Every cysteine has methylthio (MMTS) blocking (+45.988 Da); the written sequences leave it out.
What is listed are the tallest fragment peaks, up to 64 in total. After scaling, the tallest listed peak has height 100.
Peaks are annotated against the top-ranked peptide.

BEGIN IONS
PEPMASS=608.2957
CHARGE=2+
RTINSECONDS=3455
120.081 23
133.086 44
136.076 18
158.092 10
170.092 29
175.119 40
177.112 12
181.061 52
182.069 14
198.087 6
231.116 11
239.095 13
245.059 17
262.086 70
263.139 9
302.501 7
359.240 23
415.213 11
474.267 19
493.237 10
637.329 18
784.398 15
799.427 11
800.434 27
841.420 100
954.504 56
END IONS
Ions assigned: y1 = 175.119; y3 = 359.240; y4 = 474.267; y5 = 637.329; y6 = 784.398; y7 = 841.420; y8 = 954.504; b2 = 262.086; y1-NH3 = 158.092; b2-CH4SO = 198.087; b2-NH3 = 245.059; imm. F = 120.081; imm. Y = 136.076
Sequence: NM(+15.99)IGFYDLAR (confidence 99%)
Theoretical neutral mass: 1214.5754 Da
Error: +1.2 ppm
Backbone bonds with an ion: 7 of 9
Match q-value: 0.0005
Residues the ladder does not order: N1-M2, L8-A9

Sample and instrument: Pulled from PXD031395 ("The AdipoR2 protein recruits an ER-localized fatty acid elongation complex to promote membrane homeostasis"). The study covers Caenorhabditis elegans and Homo sapiens. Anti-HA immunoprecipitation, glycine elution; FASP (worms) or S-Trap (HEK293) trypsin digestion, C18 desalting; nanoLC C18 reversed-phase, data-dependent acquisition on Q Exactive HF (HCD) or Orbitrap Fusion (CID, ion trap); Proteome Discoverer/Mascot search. Sample details: material: whole worms; genotype: HA::PAQR-2 (endogenous tag); extract: anti-HA immunoprecipitate; method: Q Exactive HF, HCD. Digestion was done with trypsin. Peptides were fragmented with HCD.